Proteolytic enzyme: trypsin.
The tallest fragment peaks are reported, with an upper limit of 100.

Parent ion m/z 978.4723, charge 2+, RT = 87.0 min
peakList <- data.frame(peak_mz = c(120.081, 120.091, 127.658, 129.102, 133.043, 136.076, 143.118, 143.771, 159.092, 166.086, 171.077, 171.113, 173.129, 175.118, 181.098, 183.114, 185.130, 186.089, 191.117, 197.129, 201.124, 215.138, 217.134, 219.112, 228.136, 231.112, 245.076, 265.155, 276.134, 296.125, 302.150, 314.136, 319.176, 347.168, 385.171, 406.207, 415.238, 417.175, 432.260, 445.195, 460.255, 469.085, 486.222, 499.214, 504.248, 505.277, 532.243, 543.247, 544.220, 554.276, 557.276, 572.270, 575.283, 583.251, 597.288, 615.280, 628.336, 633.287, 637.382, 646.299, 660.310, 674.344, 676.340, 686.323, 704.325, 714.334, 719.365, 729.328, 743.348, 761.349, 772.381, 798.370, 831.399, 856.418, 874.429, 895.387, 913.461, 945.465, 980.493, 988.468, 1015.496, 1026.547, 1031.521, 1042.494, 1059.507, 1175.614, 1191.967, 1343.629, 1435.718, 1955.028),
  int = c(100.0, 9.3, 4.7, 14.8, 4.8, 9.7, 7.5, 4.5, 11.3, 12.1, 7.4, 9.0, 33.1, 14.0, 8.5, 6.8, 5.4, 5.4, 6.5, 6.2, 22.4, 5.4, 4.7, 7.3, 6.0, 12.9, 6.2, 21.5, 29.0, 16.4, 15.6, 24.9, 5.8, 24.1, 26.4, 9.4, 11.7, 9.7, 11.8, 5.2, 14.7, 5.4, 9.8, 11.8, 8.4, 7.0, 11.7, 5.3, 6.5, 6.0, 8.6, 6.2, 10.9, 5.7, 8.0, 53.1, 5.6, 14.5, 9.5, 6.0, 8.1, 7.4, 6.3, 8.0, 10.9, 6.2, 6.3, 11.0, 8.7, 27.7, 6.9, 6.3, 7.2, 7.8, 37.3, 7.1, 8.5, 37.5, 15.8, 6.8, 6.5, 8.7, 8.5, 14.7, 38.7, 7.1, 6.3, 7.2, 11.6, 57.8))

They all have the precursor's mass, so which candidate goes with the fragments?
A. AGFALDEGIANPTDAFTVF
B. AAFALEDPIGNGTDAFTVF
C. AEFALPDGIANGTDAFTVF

The peptide is AGFALDEGIANPTDAFTVF (A). The number of matched b and y ions is 11 for A, 2 for B and 3 for C.

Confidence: high
Ions assigned:
- y1, 166.086
- y2, 265.155
- b3, 276.134
- b4, 347.168
- b5, 460.255
- b6, 575.283
- b7, 704.325
- b8, 761.349
- b9, 874.429
- b10, 945.465
- b11, 1059.507
- b6-H2O, 557.276
- b9-H2O, 856.418
- b11-NH3, 1042.494
- a4, 319.176
- a5, 432.260
- a11, 1031.521
- internal PTD-H2O, 296.125
- internal PTD, 314.136
- internal PTDA, 385.171
- internal PTDAF, 532.243
- internal PTDAFT, 633.287
- immonium F, 120.081